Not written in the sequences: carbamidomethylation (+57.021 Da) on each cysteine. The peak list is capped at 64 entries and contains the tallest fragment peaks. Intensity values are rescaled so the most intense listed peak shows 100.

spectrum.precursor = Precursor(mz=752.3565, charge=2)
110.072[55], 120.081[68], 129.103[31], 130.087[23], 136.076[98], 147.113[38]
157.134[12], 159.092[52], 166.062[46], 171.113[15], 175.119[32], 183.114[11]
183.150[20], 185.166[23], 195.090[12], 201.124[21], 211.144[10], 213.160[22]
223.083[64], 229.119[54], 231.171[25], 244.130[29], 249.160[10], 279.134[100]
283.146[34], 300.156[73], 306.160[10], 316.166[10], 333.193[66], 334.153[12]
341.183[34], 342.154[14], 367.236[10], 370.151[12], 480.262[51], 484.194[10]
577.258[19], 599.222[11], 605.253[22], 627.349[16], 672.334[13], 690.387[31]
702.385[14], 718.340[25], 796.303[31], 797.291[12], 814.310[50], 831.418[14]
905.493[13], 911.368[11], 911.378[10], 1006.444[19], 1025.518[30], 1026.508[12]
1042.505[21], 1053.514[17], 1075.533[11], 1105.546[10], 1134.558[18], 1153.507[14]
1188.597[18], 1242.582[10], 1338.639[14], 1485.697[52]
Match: (fo)-HGFNDTNPIFWK (85%)
Cleavages seen: 10 of 11 | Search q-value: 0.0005 | Protein's organism: Sordaria macrospora | Residues the ladder does not order: T6-N7
Peak assignments:
  147.113 y1 +K
  333.193 y2 +W
  480.262 y3 +F
  905.493 y7
  1134.558 y9 +ND
  1338.639 y11 +GF
  166.062 b1 +(fo)-H
  223.083 b2 +G
  370.151 b3 +F
  484.194 b4 +N
  599.222 b5 +D
  814.310 b7 +TN
  911.368 b8 +P
  129.103 y1-H2O
  130.087 y1-NH3
  316.166 y2-NH3
  796.303 b7-H2O
  797.291 b7-NH3
  1006.444 b9-H2O
  1153.507 b10-H2O
  577.258 b10-H2O²⁺
  195.090 a2
  342.154 a3
  183.150 internal PI-CO
  211.144 internal PI
  306.160 internal FW-CO
  334.153 internal FW
  110.072 imm. H
  120.081 imm. F
  159.092 imm. W

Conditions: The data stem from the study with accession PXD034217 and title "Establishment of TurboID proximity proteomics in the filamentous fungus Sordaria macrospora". The sample was taken from Sordaria macrospora. Mycelium ground in liquid nitrogen, lysed, SDS-denatured; biotinylated proteins enriched on Strep-Tactin Sepharose, short SDS-PAGE, in-gel trypsin digest, C18 StageTips; nanoLC C18 50 cm, Q Exactive HF, HCD, label-free quantification (MaxQuant). Sample conditions: material: mycelium; medium: Sordaria Westergaard's medium with 50 nM biotin and 40 mg/L arginine; time: 4 days growth; treatment: biotin boost 10 µM, 30 min; extract: biotin affinity purification (Strep-Tactin). The peptides come from proteins digested with trypsin. The spectra were recorded on Q Exactive HF. These are deconvoluted peaks, so an ion of higher charge, the precursor included, can appear at its 1+ m/z.